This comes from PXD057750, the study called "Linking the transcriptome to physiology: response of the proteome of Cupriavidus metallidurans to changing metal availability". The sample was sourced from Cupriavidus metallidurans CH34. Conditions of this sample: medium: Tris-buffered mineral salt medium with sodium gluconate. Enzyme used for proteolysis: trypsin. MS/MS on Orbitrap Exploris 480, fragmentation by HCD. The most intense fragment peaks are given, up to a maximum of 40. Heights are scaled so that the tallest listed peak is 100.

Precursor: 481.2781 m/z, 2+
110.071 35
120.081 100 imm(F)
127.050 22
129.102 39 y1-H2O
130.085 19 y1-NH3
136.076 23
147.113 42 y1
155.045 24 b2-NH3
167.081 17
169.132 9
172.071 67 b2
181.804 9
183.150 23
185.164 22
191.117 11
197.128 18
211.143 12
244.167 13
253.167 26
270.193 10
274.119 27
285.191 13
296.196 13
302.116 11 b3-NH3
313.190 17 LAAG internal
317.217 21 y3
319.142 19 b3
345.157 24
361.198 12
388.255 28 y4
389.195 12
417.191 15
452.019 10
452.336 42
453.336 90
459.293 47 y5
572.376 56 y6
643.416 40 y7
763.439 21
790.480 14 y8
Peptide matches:
#1 GNFALAAGLK	99%
Mods: none
Molecular formula: C44H72N12O12
Calculated monoisotopic mass: 960.5393 Da
Share of listed intensity explained: 51%
Bonds covered: 7 of 9
Protein match: Lipoprotein (Rmet_4988, Q1LDC6)
Position in protein: 201-210
Organism: Cupriavidus metallidurans
Precursor neutral mass: 960.542 Da
Termini: one end was not made by the enzyme